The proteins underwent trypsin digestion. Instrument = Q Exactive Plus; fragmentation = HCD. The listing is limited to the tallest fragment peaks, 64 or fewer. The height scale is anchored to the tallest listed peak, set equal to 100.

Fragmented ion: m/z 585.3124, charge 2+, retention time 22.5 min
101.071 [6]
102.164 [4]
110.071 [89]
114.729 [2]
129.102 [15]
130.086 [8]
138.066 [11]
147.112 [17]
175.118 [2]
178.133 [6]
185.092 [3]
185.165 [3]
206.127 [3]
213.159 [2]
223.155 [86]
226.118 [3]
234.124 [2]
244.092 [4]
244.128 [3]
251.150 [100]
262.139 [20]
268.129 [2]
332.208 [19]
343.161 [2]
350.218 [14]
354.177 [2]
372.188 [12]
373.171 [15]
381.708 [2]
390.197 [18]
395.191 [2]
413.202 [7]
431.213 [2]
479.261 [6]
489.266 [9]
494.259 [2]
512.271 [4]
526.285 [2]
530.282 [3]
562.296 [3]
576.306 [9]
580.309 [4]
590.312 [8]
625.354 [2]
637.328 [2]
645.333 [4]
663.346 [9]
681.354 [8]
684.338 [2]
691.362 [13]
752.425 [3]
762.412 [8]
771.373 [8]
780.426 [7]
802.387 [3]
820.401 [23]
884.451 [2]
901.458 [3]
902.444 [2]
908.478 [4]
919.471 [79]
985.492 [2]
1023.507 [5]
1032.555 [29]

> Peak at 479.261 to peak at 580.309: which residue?
Observed difference: 101.048. Matching residue: threonine (T). Residue mass: 101.048.

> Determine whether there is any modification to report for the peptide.
Negative.

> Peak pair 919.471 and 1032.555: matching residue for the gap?
The residue mass of leucine or isoleucine (L/I) is 113.084, which matches the gap of 113.084.

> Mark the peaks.
imm. Q 101.071, imm. H 110.071, y1-H2O 129.102, y1-NH3 130.086, y1 147.112, int LV-CO 185.165, int LV 213.159, a2 223.155, int QD 244.092, y2-H2O 244.128, b2 251.150, y2 262.139, b3-H2O 332.208, int VQD 343.161, b3 350.218, y3-H2O 372.188, y3-NH3 373.171, b7-H2O^2+ 381.708, y3 390.197, int VETT 431.213, b4 479.261, y4 489.266, b5-H2O 562.296, p-H2O^2+ 576.306, b5 580.309, y5 590.312, b6-H2O 663.346, b6 681.354, y6 691.362, a7 752.425, b7-H2O 762.412, b7 780.426, y7-H2O 802.387, y7 820.401, y8-H2O 901.458, y8-NH3 902.444, b8 908.478, y8 919.471, b9 1023.507, y9 1032.555

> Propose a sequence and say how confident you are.
HLVETTVQDK (secure)